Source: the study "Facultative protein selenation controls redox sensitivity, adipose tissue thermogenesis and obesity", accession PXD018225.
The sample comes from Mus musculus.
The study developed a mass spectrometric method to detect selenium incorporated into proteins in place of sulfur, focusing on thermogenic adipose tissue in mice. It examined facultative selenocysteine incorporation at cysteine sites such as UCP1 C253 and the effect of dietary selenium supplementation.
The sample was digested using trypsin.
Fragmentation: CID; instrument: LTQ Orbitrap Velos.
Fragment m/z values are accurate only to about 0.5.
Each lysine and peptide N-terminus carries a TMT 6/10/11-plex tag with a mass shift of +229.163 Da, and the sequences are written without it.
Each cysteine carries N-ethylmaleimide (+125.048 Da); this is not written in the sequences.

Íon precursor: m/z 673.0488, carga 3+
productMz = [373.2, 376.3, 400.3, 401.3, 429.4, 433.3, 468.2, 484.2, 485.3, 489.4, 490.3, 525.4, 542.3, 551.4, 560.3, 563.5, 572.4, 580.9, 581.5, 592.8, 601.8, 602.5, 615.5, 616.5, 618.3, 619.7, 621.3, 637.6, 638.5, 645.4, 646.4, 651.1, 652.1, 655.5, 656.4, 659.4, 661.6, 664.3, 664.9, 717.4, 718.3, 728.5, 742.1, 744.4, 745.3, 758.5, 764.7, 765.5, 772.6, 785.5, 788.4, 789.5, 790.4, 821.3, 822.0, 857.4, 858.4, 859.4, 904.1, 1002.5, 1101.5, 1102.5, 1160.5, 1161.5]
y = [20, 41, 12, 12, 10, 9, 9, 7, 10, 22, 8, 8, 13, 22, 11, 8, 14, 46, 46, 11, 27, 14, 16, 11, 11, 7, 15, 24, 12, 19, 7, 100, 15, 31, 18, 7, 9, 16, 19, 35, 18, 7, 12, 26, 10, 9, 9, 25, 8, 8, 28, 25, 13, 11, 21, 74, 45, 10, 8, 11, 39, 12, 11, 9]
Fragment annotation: 376.3 (y1); 489.4 (y2); 717.4 (y3); 788.4 (y4); 580.9 (y7++); 637.6 (y8++); 744.4 (b5); 857.4 (b6); 429.4 (b6++); 1101.5 (b8); 551.4 (b8++); 615.5 (b9++); 651.1 (b10++); 485.3 (b3-H2O); 542.3 (b8-H2O++); 490.3 (y2 isotope); 718.3 (y3 isotope); 745.3 (b5 isotope); 858.4 (b6 isotope); 1102.5 (b8 isotope)
Best match: GSELQLPFQACLK, secure, 99%
Modifications: only the fixed ones; Formula: C86[13C]8H151N19[15N]2O25S; Calculated mass: 2016.1120 Da; Precursor mass error: +6.2 ppm; Share of listed intensity explained: 50%; Backbone bonds with an ion: 7 of 12; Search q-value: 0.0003; From protein: Pre-mRNA-processing-splicing factor 8 (Prpf8, Q99PV0); Position in protein: 1886-1898; Species: Mus musculus